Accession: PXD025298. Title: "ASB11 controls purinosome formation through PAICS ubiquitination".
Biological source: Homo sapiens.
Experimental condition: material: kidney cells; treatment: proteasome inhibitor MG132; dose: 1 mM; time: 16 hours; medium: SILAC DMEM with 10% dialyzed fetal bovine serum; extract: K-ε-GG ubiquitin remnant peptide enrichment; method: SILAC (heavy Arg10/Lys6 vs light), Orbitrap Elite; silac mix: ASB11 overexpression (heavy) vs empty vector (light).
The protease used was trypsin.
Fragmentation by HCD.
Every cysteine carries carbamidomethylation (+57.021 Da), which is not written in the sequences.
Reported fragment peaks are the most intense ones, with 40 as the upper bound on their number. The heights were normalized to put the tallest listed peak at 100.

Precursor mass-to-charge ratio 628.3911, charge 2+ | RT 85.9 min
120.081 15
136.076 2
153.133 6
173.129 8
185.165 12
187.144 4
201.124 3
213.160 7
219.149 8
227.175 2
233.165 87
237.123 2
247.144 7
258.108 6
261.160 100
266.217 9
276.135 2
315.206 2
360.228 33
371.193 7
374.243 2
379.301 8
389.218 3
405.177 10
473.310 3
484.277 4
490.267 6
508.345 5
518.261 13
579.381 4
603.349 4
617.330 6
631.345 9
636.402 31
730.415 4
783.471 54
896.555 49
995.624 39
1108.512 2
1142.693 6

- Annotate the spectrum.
  * 153.133 = y1
* 266.217 = y2
* 379.301 = y3
* 508.345 = y4
* 579.381 = y5
* 636.402 = y6
* 783.471 = y7
* 896.555 = y8
* 995.624 = y9
* 1142.693 = y10
* 261.160 = b2
* 360.228 = b3
* 473.310 = b4
* 233.165 = a2
* 185.165 = int(VL-CO)
* 213.160 = int(VL)
* 219.149 = int(FV-CO)
* 227.175 = int(IL)
* 247.144 = int(FV)
* 258.108 = int(GAE)
* 276.135 = int(FGA)
* 371.193 = int(GAEI)
* 389.218 = int(LFGA)
* 405.177 = int(FGAE)
* 120.081 = immonium F

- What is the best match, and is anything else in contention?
  LFVLFGAEILK[Label:13C(6)], very strong